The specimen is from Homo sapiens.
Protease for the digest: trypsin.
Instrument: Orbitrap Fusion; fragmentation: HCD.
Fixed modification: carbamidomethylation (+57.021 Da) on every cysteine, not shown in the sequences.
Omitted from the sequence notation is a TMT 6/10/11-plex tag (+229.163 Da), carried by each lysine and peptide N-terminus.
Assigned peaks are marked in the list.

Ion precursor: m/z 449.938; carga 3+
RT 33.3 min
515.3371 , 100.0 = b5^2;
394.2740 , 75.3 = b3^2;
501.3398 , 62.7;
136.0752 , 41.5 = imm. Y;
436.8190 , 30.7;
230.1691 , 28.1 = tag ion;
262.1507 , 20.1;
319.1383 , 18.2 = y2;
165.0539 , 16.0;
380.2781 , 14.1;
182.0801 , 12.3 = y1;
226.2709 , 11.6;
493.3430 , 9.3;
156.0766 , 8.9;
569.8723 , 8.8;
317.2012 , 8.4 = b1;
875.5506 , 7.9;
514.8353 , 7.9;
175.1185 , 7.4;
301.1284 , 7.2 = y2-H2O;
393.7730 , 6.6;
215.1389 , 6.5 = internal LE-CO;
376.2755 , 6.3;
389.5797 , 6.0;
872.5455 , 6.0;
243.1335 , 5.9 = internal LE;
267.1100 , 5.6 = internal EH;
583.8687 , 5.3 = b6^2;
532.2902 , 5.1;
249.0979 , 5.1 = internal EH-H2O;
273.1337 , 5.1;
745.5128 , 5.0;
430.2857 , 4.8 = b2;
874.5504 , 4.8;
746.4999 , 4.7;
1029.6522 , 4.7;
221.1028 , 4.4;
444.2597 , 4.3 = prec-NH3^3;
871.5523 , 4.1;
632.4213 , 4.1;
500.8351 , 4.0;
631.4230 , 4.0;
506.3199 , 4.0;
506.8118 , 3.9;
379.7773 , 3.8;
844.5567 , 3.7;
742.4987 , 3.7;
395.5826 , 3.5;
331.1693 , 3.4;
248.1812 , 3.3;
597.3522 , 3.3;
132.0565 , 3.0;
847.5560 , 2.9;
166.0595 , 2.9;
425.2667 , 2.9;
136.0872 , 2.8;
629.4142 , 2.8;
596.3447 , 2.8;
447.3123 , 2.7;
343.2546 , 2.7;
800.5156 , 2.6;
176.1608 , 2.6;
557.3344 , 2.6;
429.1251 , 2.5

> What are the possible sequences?
SLKLEHY
Est. probability: 98%
Could also be: -

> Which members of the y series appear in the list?
y1 and y2.